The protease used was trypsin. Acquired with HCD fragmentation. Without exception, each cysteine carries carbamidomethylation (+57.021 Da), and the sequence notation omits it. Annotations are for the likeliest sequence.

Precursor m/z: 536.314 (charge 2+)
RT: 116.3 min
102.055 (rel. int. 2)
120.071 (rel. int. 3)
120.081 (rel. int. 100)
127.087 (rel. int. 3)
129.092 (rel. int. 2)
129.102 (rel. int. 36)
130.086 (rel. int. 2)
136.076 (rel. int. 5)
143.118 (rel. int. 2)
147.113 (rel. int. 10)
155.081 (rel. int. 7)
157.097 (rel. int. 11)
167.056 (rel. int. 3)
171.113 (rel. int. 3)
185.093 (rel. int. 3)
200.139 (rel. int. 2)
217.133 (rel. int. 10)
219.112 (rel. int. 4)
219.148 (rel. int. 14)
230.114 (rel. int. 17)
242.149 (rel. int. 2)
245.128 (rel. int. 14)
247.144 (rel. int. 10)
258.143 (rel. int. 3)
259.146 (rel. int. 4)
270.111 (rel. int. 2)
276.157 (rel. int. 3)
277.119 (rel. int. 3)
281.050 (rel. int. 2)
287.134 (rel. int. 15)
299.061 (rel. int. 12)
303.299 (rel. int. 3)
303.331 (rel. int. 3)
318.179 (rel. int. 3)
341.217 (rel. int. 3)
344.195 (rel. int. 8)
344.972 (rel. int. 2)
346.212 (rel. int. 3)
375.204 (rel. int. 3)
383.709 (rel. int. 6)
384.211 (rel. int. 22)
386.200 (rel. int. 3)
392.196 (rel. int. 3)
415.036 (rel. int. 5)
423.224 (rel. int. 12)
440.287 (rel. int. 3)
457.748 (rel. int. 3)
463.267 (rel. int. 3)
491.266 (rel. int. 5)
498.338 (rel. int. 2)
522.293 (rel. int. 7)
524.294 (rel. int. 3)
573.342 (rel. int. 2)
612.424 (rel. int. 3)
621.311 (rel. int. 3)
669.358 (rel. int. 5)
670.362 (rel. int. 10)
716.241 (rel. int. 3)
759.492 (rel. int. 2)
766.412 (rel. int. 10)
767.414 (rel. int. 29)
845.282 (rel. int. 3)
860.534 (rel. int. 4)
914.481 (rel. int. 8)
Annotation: 230.11 y2, 287.13 y3, 386.20 y4, 247.14 b2, 346.21 b3, 573.34 b6, 270.11 y3-NH3, 219.15 a2, 242.15 int GAL, 341.22 int VGAL, 120.08 immonium F
Peptide: FVVVGALVGPN
Probability: 75%